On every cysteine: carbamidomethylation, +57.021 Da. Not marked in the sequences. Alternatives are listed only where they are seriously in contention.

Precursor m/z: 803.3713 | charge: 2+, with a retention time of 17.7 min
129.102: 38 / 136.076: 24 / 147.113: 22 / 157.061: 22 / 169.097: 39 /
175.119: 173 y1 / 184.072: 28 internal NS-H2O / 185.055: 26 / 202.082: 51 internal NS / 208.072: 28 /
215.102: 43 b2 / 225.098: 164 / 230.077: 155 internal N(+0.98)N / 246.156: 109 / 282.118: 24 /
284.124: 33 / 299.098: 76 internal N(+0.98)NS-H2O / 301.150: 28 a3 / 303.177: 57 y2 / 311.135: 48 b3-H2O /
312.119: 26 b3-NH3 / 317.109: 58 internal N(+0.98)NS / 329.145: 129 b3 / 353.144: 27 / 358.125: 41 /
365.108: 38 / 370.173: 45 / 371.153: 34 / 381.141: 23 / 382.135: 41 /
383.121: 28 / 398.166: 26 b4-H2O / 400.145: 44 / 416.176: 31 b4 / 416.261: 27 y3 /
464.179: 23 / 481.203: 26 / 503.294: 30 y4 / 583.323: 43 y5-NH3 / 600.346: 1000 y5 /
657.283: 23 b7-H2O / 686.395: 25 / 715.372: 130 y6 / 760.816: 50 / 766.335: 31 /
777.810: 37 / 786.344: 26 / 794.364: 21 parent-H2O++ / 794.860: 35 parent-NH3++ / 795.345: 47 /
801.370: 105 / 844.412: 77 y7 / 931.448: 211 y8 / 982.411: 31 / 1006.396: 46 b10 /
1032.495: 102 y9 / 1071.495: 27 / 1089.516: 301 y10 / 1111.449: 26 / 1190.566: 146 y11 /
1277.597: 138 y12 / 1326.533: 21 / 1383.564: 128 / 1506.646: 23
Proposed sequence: VN(+0.98)NSTGTSEDPSLQR
Probability correct: 0.95
Elemental formula: C63H104N20O29
Calculated monoisotopic mass: 1604.7278 Da
Error: +0.1 ppm
Explained intensity: 69%
Protein: BAR/IMD domain-containing adapter protein 2-like 1 (BAIAP2L1, Q9UHR4)
Neutral mass: 1604.728 Da

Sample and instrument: organism=Homo sapiens. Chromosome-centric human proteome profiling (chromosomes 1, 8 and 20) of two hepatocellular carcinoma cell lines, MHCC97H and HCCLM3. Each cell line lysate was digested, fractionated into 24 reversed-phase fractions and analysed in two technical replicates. The sample: run type: fraction series; strain: MHCC97H; material: cells; health: hepatocellular carcinoma; method: Q Exactive, data-dependent LC-MS/MS. Dissociation method: HCD.